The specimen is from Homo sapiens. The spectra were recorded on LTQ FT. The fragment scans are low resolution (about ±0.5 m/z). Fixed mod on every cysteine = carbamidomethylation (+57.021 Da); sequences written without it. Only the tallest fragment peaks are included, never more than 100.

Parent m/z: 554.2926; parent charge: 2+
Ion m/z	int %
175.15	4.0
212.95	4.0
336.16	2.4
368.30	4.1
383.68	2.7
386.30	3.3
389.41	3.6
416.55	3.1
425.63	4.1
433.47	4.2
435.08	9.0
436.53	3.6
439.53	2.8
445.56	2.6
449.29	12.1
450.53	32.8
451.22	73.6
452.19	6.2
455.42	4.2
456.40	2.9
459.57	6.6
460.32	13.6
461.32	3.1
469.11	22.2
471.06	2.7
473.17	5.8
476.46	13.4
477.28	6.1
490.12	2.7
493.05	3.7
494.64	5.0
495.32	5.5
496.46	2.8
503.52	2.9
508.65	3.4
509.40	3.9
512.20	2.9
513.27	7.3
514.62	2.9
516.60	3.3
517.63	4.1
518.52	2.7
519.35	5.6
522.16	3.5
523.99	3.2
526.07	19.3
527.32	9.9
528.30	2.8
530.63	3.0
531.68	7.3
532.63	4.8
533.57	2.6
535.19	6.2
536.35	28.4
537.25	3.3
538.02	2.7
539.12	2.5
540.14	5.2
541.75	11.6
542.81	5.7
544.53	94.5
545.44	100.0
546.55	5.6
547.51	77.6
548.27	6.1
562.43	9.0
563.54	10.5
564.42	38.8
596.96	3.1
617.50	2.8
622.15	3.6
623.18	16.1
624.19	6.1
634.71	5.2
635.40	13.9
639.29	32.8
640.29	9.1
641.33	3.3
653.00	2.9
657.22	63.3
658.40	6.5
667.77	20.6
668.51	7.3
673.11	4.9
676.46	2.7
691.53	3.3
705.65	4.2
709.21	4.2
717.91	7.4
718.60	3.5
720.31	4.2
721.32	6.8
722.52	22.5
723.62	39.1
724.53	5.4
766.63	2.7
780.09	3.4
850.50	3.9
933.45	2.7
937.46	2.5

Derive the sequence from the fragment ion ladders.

The precursor, m/z 554.2926 with charge state 2+, has neutral mass 1106.571 Da.

y ladder, read from the C-terminal end, beginning with water plus a proton (19.018):
y1 175.15: +156.13 = R
y3 451.22: +276.07 = possibly E + F, or E + M(+15.99), or L/I + Y
y4 564.42: +113.20 = L/I
y5 635.40: +70.98 = A
y6 722.52: +87.12 = S
y7 850.50: +127.98 = K/Q
y8 937.46: +86.96 = S
Spacing between the final y ion and MH+: 170.12 = possibly A + V, or G + L/I

From the N-terminus, the b series, with one proton (1.007) as its origin:
b? 386.30: +385.29 = a stretch that the mass alone does not identify
b? 544.53: +158.23 = possibly A + S, or G + T
b? 657.22: +112.69 = L/I
b? 933.45: +276.23 = possibly E + F, or E + M(+15.99), or L/I + Y
From the final b ion to the whole peptide (MH+ minus water): 156.12 = R

Combined: [170.12 Da]S(K/Q)SAL[276.23 Da]R. These steps give only the mass of each gap. Any L could be I.

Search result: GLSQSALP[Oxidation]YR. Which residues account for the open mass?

The gap of 170.12 is GL, calculated 170.106.
The gap of 276.23 is P[Oxidation]Y, calculated 276.111.
The whole peptide comes to 1106.572 Da, against 1106.571 measured.

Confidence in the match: high, 99%
Fragment assignments: 175.15 (y1); 451.22 (y3); 564.42 (y4); 635.40 (y5); 722.52 (y6); 850.50 (y7); 937.46 (y8); 526.07 (y9++); 386.30 (b4); 544.53 (b6); 657.22 (b7); 933.45 (b9); 460.32 (y8-H2O++); 368.30 (b4-H2O); 527.32 (b6-NH3); 545.44 (parent-H2O++); 452.19 (y3 iso1); 528.30 (b6-NH3 iso1); 658.40 (b7 iso1)